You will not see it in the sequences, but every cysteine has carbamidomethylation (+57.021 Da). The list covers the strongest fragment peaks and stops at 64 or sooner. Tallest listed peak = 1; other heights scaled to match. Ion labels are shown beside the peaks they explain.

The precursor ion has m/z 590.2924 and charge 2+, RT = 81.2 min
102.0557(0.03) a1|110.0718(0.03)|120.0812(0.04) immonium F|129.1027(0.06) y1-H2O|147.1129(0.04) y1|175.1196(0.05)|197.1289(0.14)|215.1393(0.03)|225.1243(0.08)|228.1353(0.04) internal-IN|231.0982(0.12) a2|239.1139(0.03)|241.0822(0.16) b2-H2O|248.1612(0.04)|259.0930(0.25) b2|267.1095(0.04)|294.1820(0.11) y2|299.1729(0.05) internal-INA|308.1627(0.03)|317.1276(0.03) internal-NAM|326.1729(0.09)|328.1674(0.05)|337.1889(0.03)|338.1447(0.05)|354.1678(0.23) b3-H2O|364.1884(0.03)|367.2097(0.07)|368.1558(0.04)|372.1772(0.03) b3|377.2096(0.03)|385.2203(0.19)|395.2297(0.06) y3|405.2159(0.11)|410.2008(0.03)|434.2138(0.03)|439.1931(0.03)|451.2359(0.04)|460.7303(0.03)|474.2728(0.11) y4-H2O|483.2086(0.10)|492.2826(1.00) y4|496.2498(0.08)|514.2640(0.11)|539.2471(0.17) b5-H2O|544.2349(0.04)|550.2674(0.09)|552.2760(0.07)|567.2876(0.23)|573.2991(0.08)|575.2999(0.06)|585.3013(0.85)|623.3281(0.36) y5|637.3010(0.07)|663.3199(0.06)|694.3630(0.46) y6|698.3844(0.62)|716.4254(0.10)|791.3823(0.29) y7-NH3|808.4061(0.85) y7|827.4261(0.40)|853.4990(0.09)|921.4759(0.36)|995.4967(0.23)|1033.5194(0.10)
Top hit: EEINAMPTFK
Est. probability: 99%
Formula: C52H82N12O17S
Theoretical neutral mass: 1178.5642 Da
Bond coverage: 8 of 9
Source protein: Thioredoxin (BN1205_013920, A0A0F7UN03)
Precursor neutral mass: 1178.570 Da
Residues the ladder does not order: none

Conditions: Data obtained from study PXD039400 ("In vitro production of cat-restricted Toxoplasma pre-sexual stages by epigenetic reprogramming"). The study covers Homo sapiens and Toxoplasma gondii RH. Experimental condition: strain: RH AP2XII-1 mAID / AP2XI-2 mAID; material: infected human foreskin fibroblast cells; genotype: AP2XII-1 and AP2XI-2 conditional double knockdown (auxin-inducible degron); treatment: indole-3-acetic acid (AP2 depletion); time: 48 h; medium: DMEM with 10% fetal bovine serum. Cleaved with trypsin. MS instrument: Q Exactive HF.